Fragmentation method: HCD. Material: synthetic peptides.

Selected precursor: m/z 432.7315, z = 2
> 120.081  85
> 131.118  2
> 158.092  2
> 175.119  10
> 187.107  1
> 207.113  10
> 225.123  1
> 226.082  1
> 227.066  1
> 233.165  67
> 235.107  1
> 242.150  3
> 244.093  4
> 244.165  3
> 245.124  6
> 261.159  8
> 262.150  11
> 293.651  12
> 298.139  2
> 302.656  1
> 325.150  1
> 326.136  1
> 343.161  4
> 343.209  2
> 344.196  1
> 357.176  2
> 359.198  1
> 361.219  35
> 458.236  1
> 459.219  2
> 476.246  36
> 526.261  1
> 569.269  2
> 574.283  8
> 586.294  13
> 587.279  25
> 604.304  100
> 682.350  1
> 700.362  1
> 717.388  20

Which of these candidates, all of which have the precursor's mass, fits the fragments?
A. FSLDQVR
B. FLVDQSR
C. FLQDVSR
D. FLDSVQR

Final answer: C, FLQDVSR.

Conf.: high
Peak identities:
175.119,y(1)
262.150,y(2)
361.219,y(3)
476.246,y(4)
604.304,y(5)
302.656,y(5)++
717.388,y(6)
359.198,y(6)++
261.159,b(2)
158.092,y(1)-NH3
245.124,y(2)-NH3
343.209,y(3)-H2O
344.196,y(3)-NH3
458.236,y(4)-H2O
459.219,y(4)-NH3
587.279,y(5)-NH3
293.651,y(5)-H2O++
700.362,y(6)-NH3
233.165,a(2)
187.107,VS internal
242.150,LQ internal
244.093,QD internal
343.161,QDV internal
357.176,LQD internal
120.081,immonium F